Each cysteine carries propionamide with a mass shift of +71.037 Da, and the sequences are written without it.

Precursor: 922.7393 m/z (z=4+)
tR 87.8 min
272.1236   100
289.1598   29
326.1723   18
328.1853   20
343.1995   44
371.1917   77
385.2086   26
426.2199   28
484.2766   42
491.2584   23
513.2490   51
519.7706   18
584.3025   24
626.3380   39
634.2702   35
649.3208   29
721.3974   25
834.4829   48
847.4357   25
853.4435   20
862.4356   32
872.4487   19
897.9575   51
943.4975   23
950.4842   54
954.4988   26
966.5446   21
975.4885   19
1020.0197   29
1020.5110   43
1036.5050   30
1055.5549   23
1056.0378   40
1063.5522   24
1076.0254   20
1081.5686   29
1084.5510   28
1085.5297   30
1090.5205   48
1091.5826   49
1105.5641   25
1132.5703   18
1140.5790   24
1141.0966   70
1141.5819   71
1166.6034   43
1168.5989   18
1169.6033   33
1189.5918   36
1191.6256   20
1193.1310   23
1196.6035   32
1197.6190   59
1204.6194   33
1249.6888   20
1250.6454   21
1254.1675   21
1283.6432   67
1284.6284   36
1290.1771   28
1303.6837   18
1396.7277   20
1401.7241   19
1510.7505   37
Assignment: HVTVIGGGLM[Oxidation]GAGIAQVAAATGHTVVLVDQTEDILEK at M+1 (more likely than not); else HVTVIGGGLM[Oxidation]GAGIAQ[Deamidated]VAAATGHTVVLVDQTEDILEK (less likely)
Neutral mass: 3686.928 Da (M+1 peak)
Ions assigned for the leading candidate:
272.1236   100 <?>
289.1598   29 <?>
326.1723   18 <?>
328.1853   20 <int. LVD>
343.1995   44 <?>
371.1917   77 <?>
385.2086   26 <?>
426.2199   28 <?>
484.2766   42 <?>
491.2584   23 <b10^2+>
513.2490   51 <?>
519.7706   18 <b11^2+>
584.3025   24 <?>
626.3380   39 <?>
634.2702   35 <?>
649.3208   29 <?>
721.3974   25 <b8>
834.4829   48 <b9>
847.4357   25 <y7>
853.4435   20 <?>
862.4356   32 <?>
872.4487   19 <?>
897.9575   51 <?>
943.4975   23 <?>
950.4842   54 <?>
954.4988   26 <?>
966.5446   21 <?>
975.4885   19 <y8>
1020.0197   29 <y19^2+>
1020.5110   43 <b11-H2O>
1036.5050   30 <?>
1055.5549   23 <y20^2+>
1056.0378   40 <?>
1063.5522   24 <?>
1076.0254   20 <?>
1081.5686   29 <?>
1084.5510   28 <?>
1085.5297   30 <b24-NH3^2+>
1090.5205   48 <y9>
1091.5826   49 <b12-H2O>
1105.5641   25 <?>
1132.5703   18 <?>
1140.5790   24 <?>
1141.0966   70 <?>
1141.5819   71 <?>
1166.6034   43 <b13>
1168.5989   18 <?>
1169.6033   33 <?>
1189.5918   36 <y10>
1191.6256   20 <?>
1193.1310   23 <b26^2+>
1196.6035   32 <?>
1197.6190   59 <?>
1204.6194   33 <y23^2+>
1249.6888   20 <b27^2+>
1250.6454   21 <?>
1254.1675   21 <?>
1283.6432   67 <?>
1284.6284   36 <?>
1290.1771   28 <b28-H2O^2+>
1303.6837   18 <?>
1396.7277   20 <?>
1401.7241   19 <y12>
1510.7505   37 <?>

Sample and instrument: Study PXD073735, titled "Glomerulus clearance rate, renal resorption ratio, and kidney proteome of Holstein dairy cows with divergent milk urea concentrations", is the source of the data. Source organism: Bos taurus. Experimental condition: strain: German Holstein; material: kidney cortex and medulla; medium: total mixed ration, 15% crude protein. Cleavage enzyme: trypsin. Spectrometer: Q Exactive HF.